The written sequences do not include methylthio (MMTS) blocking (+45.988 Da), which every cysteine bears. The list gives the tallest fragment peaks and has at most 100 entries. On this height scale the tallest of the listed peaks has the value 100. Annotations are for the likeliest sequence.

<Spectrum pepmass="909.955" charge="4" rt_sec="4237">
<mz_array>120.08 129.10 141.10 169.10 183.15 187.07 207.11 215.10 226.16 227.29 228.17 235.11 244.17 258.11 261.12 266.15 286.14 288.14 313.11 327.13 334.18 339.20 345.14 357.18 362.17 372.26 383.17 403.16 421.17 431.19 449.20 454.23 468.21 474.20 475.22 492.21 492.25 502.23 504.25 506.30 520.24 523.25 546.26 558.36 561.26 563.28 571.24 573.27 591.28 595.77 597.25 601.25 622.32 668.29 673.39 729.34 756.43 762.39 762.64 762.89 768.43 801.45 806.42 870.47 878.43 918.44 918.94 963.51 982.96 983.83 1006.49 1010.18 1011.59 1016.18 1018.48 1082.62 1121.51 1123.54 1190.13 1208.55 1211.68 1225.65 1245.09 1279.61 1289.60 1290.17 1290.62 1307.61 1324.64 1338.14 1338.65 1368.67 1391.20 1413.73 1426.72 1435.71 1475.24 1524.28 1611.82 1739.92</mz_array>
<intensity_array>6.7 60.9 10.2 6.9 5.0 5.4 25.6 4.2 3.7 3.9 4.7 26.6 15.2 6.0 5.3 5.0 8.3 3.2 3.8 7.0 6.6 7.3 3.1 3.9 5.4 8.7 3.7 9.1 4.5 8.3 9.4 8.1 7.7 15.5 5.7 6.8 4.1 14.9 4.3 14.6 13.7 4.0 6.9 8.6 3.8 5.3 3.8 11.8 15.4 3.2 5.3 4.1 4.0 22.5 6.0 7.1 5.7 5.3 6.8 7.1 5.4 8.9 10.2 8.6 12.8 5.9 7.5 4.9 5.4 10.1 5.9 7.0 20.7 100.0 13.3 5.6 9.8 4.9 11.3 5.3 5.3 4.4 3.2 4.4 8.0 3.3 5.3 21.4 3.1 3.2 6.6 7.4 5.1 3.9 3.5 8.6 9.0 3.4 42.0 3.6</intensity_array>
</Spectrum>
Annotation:
* 120.08 = F immonium
* 129.10 = y1-H2O
* 141.10 = int(AP-CO)
* 169.10 = int(AP)
* 187.07 = int(DA)
* 207.11 = a2
* 215.10 = int(VD)
* 226.16 = y2-H2O
* 228.17 = int(VK)
* 235.11 = b2
* 244.17 = y2
* 258.11 = int(DAA)
* 266.15 = int(APP)
* 286.14 = int(VDA)
* 334.18 = b3
* 339.20 = int(PIQ)
* 357.18 = int(IQD)
* 362.17 = int(FVD)
* 372.26 = y3
* 431.19 = b4-H2O
* 449.20 = b4
* 454.23 = int(PIQD)
* 468.21 = int(PPASD)
* 492.25 = a5
* 502.23 = b5-H2O
* 506.30 = y9²⁺
* 520.24 = b5
* 558.36 = y5
* 563.28 = a6
* 571.24 = int(PASDEA)
* 573.27 = b6-H2O
* 591.28 = b6
* 597.25 = int(PPASDE)
* 601.25 = int(PTSDEA)
* 673.39 = y6
* 801.45 = y7
* 806.42 = y15²⁺
* 870.47 = y16²⁺
* 963.51 = y18²⁺
* 983.83 = y28³⁺
* 1011.59 = y9
* 1016.18 = y29³⁺
* 1082.62 = y10
* 1190.13 = y22²⁺
* 1211.68 = y11
* 1225.65 = y23²⁺
* 1290.17 = y24²⁺
* 1391.20 = y26²⁺
* 1413.73 = y13
* 1426.72 = y27²⁺
* 1475.24 = y28²⁺
* 1611.82 = y15
* 1739.92 = y16
Best hit: SFVDAAPPASDEAPIQDSVKPTSDEAPIQDSVKPK
Confidence in the match: 99%
Also possible: -
Modifications: none; Formula: C158H250N40O58; Calculated monoisotopic mass: 3635.7843 Da; Intensity explained: 66%; Backbone bonds with an ion: 23 of 34

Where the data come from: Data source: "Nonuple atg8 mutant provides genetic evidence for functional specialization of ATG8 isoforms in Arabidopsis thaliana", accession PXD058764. Sample: Arabidopsis thaliana. Sample conditions: strain: Col-0; material: seedlings, 7-day-old; extract: streptavidin pull-down of biotinylated proteins, on-bead trypsin digest. The peptides come from proteins digested with trypsin. Mass spectrometer: Orbitrap Exploris 480. Fragmentation method: HCD.